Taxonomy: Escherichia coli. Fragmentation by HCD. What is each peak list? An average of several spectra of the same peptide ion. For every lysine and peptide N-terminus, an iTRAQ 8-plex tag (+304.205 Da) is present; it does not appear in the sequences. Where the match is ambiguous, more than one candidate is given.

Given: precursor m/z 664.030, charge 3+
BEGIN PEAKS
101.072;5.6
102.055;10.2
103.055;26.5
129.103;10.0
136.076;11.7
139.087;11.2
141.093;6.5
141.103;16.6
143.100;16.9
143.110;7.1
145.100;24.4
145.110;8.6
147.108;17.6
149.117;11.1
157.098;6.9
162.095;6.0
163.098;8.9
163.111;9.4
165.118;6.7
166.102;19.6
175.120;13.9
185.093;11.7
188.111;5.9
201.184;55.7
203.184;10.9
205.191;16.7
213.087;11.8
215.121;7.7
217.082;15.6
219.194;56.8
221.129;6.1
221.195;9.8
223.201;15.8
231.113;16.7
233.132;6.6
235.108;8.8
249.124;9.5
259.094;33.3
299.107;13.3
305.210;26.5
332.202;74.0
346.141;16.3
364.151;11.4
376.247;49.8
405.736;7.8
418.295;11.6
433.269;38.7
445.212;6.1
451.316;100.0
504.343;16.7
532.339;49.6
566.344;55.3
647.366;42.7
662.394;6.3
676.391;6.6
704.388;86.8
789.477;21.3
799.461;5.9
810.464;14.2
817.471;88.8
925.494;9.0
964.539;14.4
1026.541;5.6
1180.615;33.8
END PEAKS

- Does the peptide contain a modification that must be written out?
  Modified: yes (deamidation on N4).

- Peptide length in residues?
  The peptide is 13 residues long.

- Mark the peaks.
  451.316 (y1), 566.344 (y2), 332.202 (y3(2+)), 810.464 (y4), 405.736 (y4(2+)), 925.494 (y5), 1026.541 (y6), 376.247 (b1), 433.269 (b2), 532.339 (b3), 647.366 (b4), 704.388 (b5), 817.471 (b6), 964.539 (b7), 1180.615 (b9), 799.461 (b6-18), 504.343 (a3), 676.391 (a5), 789.477 (a6), 129.103 (int. GV-28), 157.098 (int. GV), 185.093 (int. PD-28), 213.087 (int. PD), 217.082 (int. TD), 221.129 (int. FT-28), 231.113 (int. FT-18), 249.124 (int. FT), 346.141 (int. FTD-18), 364.151 (int. FTD), 305.210 (whole tag)

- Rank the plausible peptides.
  AGVN[+0.9840]GLFTDFPDK
Confidence: secure, 99%

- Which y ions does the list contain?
  y1, y2, y3, y4, y5 and y6.